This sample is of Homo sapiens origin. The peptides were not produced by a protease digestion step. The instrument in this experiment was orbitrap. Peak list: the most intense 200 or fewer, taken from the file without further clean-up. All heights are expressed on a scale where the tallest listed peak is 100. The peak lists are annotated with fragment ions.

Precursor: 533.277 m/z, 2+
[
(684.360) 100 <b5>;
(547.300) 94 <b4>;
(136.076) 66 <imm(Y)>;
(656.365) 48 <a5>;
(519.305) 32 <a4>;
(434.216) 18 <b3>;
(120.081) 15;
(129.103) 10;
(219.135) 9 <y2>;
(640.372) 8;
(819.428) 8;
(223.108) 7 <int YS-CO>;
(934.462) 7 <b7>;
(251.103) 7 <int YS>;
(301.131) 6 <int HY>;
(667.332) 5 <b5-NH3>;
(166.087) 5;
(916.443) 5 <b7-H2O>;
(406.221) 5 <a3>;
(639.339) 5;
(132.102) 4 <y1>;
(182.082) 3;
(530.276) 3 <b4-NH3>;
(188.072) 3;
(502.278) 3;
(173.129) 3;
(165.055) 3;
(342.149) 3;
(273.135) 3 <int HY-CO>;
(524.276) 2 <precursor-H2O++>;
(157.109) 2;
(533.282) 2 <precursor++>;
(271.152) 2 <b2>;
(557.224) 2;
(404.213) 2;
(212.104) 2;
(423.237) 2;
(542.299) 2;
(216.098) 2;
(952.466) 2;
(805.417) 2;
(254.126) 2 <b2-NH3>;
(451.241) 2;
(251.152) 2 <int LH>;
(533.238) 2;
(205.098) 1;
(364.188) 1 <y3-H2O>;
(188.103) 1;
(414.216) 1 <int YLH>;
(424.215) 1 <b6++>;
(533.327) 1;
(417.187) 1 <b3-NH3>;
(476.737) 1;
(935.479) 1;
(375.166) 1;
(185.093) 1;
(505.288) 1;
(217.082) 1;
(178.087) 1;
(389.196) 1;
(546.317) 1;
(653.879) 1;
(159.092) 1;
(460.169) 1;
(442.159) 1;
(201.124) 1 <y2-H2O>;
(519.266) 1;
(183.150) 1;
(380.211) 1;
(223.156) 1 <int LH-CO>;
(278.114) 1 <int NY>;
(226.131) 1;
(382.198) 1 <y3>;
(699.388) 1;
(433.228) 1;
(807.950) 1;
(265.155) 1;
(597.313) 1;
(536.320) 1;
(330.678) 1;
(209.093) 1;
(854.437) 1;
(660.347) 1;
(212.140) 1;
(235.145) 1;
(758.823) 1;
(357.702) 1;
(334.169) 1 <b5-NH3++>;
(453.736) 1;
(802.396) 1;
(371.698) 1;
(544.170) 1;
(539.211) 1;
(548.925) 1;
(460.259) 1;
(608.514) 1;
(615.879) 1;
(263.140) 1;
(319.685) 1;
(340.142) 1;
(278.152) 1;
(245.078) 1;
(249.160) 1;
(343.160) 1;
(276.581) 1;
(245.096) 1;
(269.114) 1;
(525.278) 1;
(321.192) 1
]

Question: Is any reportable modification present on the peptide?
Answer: No modification to report.

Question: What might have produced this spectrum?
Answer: RNYLHYSL
Reliability: almost certain

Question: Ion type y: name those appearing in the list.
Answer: y1, y2 and y3.

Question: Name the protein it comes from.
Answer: 26S proteasome non-ATPase regulatory subunit 3 (PSMD3, O43242), residues 256 to 263.

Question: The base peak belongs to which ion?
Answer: The identity of the m/z 684.360 peak is b5: the first 5 residues (RNYLH), charge 1+.